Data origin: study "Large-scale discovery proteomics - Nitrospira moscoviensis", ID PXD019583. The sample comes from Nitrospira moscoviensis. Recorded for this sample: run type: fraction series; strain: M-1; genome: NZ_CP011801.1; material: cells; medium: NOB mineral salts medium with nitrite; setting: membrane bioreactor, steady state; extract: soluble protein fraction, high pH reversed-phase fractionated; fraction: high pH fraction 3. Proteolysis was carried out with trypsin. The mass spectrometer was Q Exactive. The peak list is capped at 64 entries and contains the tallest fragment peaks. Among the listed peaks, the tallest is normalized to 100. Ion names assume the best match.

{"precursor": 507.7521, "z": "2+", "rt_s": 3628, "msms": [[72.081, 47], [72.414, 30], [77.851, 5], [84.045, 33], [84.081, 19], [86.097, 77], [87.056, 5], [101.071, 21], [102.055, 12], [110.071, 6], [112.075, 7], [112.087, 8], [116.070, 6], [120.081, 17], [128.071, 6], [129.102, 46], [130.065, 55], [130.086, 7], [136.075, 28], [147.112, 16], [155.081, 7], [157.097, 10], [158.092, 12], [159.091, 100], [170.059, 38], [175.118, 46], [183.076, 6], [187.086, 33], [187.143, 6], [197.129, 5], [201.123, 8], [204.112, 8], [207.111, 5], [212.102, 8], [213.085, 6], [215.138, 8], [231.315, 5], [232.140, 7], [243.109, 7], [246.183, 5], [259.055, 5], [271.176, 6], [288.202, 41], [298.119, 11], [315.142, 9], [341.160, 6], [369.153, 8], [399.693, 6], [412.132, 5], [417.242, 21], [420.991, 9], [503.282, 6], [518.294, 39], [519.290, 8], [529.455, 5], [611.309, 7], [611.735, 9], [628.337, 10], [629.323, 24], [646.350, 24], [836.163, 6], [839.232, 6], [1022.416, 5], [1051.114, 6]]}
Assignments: 84.045 -> a1, 86.097 -> Imm-L/I, 101.071 -> Imm-Q, 102.055 -> Imm-E, 112.087 -> Imm-R-NH3, 155.081 -> a2, 158.092 -> y1-NH3, 159.091 -> Imm-W, 175.118 -> y1, 183.076 -> b2, 271.176 -> y2-NH3, 288.202 -> y2, 315.142 -> internal-WQ, 341.160 -> a3, 369.153 -> b3, 417.242 -> y3, 518.294 -> y4, 628.337 -> y5-H2O, 629.323 -> y5-NH3, 646.350 -> y5
Peptide call: (pyro)-QAWQTELR (prob. 99%)
Modified residues: cyclisation to pyroglutamate on the N-terminus; Precursor mass error: -3.3 ppm; Protein: Predicted DNA-binding protein ribbon-helix-helix domain-containing protein (NITMOv2_3054, A0A0K2GES8); Location: 53-60; Stretches of unproven order: Q1-A2